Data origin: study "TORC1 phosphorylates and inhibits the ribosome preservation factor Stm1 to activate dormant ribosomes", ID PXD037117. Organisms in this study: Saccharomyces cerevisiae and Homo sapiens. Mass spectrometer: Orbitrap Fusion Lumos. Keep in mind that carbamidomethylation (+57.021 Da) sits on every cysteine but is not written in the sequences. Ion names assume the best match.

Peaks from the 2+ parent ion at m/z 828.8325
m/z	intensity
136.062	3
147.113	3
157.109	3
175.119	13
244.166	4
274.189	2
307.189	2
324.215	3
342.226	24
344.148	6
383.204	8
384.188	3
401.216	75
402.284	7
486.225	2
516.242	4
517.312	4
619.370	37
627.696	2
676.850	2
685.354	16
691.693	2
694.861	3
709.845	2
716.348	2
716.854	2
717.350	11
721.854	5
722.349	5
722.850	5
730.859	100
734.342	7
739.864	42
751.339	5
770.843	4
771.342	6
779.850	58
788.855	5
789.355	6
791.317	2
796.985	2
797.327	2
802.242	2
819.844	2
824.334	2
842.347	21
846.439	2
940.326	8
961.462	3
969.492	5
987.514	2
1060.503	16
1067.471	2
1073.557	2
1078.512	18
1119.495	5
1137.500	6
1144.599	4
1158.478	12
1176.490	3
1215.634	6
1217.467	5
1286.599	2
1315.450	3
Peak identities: 157.109 is y1-H2O, 175.119 is y1, 324.215 is b3-H2O, 342.226 is b3, 383.204 is y3-H2O, 384.188 is y3-NH3, 401.216 is y3, 516.242 is y4, 619.370 is b6-H3PO4, 717.350 is b6, 751.339 is y12-H3PO4^2, 779.850 is parent-H3PO4^2, 791.317 is y12-H2O^2, 842.347 is y7-H3PO4, 940.326 is y7, 1158.478 is b10-H3PO4, 1217.467 is y10-H3PO4, 1315.450 is y10
Peptide matches:
* GKRPPT(ph)PCS(ph)DPER (99%)
Modified residues: phosphorylation on T6 and phosphorylation on S9 | Elemental formula: C61H103N21O27P2S | Monoisotopic mass: 1655.6528 Da | Share of listed intensity explained: 47% | Cleavages seen: 5 of 12 | Order not shown by the fragments: G1-R3, P4-T6, P7-S9, P11-E12